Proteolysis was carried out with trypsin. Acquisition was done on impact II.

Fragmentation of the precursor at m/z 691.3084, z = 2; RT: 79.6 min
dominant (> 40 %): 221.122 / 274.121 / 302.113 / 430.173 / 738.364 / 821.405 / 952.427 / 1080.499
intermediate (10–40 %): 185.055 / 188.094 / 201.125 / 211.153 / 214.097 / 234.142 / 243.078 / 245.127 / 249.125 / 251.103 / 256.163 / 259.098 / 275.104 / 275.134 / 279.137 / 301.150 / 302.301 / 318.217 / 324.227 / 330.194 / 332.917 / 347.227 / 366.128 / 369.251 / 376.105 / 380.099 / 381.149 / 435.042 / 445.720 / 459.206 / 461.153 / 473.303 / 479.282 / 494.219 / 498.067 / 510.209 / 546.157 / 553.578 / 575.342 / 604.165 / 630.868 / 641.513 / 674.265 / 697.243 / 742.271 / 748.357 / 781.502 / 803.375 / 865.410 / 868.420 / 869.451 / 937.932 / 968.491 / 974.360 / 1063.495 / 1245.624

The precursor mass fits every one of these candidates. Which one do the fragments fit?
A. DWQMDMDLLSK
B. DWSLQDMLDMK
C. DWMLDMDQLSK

DWQMDMDLLSK, labeled A.

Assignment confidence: confident, 99%
Assignments:
234.14 → y2
347.23 → y3
575.34 → y5
821.41 → y7
1080.50 → y9
302.11 → b2
430.17 → b3
1063.50 → y9-NH3
274.12 → a2